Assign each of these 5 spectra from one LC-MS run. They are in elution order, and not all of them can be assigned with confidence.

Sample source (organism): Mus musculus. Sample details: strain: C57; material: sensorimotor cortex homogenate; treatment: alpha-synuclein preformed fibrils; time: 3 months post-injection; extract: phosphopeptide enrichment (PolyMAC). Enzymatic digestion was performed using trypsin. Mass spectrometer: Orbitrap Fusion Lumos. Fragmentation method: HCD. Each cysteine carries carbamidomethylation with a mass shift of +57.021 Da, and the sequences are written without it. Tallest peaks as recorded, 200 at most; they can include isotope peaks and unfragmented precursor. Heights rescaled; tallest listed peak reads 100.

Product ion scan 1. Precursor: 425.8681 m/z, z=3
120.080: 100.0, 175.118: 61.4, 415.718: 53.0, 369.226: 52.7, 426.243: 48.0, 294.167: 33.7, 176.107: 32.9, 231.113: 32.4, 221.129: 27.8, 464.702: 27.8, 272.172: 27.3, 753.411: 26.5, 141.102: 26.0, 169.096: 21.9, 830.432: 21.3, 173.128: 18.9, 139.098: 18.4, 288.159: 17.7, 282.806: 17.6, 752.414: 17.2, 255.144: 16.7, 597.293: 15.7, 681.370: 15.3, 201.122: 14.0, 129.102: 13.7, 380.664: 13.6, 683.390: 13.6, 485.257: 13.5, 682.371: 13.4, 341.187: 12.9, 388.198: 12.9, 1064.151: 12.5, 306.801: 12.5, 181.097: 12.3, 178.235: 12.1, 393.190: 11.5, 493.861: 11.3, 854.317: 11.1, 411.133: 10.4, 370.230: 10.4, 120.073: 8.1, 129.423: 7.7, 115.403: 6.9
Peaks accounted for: imm F = 120.080; internal PA-28 = 141.102; internal PA = 169.096; internal TV-28 = 173.128; y1 = 175.118; internal TV = 201.122; a2 = 221.129; b2-18 = 231.113; y2-17 = 255.144; y2 = 272.172; y5-98^2+ = 288.159; y3 = 369.226; y3 M+1 = 370.230; y6^2+ = 380.664; internal PASH = 393.190; y8-98^2+ = 415.718; y8^2+ = 464.702; y8-98 = 830.432
Match: FTVPASHS(ph)PPR
Probability correct: 0.85
Lower-ranked matches: FTVPAS(ph)HSPPR (0.10)
Monoisotopic mass: 1274.5809 Da | Intensity explained: 57% | Observed mass: 1274.582 Da

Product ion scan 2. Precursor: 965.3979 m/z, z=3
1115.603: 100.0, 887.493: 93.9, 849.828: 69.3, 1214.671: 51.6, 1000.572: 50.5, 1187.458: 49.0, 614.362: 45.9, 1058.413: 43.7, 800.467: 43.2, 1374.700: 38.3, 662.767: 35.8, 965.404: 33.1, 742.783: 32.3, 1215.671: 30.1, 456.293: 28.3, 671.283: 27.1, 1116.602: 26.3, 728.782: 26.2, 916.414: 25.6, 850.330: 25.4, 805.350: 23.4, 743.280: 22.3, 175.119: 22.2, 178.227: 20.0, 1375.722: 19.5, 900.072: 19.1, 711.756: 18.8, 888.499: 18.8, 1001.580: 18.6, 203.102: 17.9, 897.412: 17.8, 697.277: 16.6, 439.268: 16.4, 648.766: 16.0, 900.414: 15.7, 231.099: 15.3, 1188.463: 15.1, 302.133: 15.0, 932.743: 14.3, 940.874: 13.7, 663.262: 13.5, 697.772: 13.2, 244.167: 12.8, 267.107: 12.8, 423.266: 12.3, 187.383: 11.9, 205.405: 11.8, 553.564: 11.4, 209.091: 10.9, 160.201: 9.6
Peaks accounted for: y1 = 175.119; a2 = 203.102; b2 = 231.099; internal EH = 267.107; b3 = 302.133; y4-17 = 439.268; y4 = 456.293; y6 = 614.362; b12-98^2+ = 711.756; y8 = 800.467; b7 = 805.350; y9 = 887.493; y9 M+1 = 888.499; precursor-98^3+ = 932.743; y10 = 1000.572; y10 M+1 = 1001.580; y11 = 1115.603; y11 M+1 = 1116.602; y12 = 1214.671; y12 M+1 = 1215.671; y13 = 1374.700
Match: TEAMTRDS(ph)S(ph)DEHCVDISSVGTPLAR
Probability correct: 0.90
Monoisotopic mass: 2893.1661 Da | Intensity explained: 52% | Observed mass: 2893.172 Da

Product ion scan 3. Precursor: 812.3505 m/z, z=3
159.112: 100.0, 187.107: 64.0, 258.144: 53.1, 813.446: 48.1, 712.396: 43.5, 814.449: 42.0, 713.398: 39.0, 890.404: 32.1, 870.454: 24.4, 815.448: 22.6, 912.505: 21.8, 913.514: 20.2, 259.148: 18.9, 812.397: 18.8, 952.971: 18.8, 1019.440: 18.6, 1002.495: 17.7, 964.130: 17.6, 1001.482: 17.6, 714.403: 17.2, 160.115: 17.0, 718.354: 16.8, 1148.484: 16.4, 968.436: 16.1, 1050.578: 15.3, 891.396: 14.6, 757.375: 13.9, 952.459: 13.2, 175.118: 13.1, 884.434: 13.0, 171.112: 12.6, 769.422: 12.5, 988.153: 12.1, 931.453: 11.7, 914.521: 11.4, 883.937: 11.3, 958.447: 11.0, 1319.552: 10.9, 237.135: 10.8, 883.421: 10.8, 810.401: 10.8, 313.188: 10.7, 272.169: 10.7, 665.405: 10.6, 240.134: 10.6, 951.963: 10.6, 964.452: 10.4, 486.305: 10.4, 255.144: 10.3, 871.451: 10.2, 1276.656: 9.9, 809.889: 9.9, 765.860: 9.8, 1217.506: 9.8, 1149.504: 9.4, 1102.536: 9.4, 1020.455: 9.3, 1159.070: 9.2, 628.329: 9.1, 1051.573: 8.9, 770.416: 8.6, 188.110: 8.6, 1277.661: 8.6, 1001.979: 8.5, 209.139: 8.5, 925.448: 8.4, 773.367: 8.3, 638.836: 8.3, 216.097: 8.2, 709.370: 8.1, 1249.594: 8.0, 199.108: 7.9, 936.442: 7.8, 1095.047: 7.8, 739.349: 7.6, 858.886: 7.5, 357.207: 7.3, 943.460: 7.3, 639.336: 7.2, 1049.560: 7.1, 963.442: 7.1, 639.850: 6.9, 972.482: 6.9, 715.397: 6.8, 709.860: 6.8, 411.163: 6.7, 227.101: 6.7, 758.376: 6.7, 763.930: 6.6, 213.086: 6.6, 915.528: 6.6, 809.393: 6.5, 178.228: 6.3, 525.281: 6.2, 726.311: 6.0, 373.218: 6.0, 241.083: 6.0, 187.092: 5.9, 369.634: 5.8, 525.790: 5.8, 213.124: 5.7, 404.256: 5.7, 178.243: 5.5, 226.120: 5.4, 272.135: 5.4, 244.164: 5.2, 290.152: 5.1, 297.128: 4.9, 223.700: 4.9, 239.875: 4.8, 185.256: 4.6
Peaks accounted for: y2 = 244.164; b2 = 272.135; y3-98 = 313.188; y3 = 411.163; y6-98 = 628.329; b6 = 718.354; y6 = 726.311; b7-18 = 757.375; b7-18 M+1 = 758.376; y8-98 = 870.454; y8-98 M+1 = 871.451; b8 = 890.404; y8 = 968.436; y9-98 = 1001.482; b9 = 1019.440; y10-98 = 1102.536; b10 = 1148.484; b11-18 = 1217.506; b12-17 = 1319.552
Match: DRFGLEGDEESTMLEESVS(ph)PK
Probability correct: 0.98
Monoisotopic mass: 2434.0247 Da | Intensity explained: 17% | Observed mass: 2434.030 Da

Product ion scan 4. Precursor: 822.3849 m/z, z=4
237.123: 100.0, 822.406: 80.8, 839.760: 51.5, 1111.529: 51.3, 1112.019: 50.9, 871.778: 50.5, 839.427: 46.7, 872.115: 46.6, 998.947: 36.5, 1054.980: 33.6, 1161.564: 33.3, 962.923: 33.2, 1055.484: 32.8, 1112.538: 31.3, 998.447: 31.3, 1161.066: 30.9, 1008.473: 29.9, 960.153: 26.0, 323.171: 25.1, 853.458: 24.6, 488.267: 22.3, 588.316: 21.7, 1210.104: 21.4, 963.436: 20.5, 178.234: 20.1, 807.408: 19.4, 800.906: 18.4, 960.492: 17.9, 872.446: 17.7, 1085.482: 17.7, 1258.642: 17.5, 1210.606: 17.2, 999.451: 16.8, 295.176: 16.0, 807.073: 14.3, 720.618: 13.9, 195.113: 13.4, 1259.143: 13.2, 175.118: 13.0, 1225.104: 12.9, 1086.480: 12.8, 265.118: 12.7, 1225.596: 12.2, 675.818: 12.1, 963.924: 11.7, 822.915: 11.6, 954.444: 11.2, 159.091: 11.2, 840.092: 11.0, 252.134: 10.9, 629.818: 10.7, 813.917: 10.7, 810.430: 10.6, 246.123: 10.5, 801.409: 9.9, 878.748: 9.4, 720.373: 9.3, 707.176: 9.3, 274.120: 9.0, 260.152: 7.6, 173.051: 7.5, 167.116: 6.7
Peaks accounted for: imm W = 159.091; y1 = 175.118; a2 = 237.123; internal SW-28 = 246.123; b2 = 265.118; internal SW = 274.120; y8^2+ = 488.267; y11^2+ = 675.818; y23^3+ = 878.748; y16^2+ = 962.923; y17^2+ = 998.447; y17^2+ M+1 = 998.947; y17^2+ M+2 = 999.451; y18^2+ = 1054.980; y18^2+ M+1 = 1055.484; y19^2+ = 1111.529; y20^2+ = 1161.066; y20^2+ M+1 = 1161.564; y21^2+ = 1225.104; y21^2+ M+1 = 1225.596
Match: TYSWDNAQVILAGNKCDMEDERVVSTER
Probability correct: 0.90
Monoisotopic mass: 3285.5030 Da | Intensity explained: 37% | Observed mass: 3285.510 Da

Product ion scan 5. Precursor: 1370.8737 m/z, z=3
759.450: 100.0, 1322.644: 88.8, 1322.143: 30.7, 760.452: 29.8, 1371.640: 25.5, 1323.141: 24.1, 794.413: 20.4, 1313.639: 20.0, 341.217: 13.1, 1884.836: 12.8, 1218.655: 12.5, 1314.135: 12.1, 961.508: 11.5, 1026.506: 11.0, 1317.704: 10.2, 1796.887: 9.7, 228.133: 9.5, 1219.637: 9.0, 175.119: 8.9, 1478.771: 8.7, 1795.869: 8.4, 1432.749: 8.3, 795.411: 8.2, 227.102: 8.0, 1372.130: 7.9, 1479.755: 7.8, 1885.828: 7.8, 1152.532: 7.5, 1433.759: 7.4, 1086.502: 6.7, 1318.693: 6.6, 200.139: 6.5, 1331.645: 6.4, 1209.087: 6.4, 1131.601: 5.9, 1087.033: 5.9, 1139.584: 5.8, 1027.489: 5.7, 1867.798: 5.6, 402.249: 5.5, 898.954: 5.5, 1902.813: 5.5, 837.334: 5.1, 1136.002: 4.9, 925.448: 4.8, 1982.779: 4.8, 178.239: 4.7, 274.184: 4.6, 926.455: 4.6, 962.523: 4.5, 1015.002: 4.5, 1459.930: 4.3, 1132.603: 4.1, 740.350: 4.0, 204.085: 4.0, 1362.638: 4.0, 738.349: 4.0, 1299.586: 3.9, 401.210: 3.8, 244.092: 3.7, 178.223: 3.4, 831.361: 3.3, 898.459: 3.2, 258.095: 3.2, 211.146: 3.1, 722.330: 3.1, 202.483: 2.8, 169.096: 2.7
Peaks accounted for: b2 = 244.092; y7 = 794.413; y7 M+1 = 795.411; y8 = 925.448; y8 M+1 = 926.455; y9 = 1026.506; y10 = 1139.584; y13 = 1478.771; b34^2+ = 1982.779
Match: DQCCS(ph)GKGDMSDEDDENEFFDAPEIITMPENLGHK
Probability correct: 0.30
Lower-ranked matches: DQCCSGKGDMS(ph)DEDDENEFFDAPEIITMPENLGHK (0.30)
Observed mass: 4109.599 Da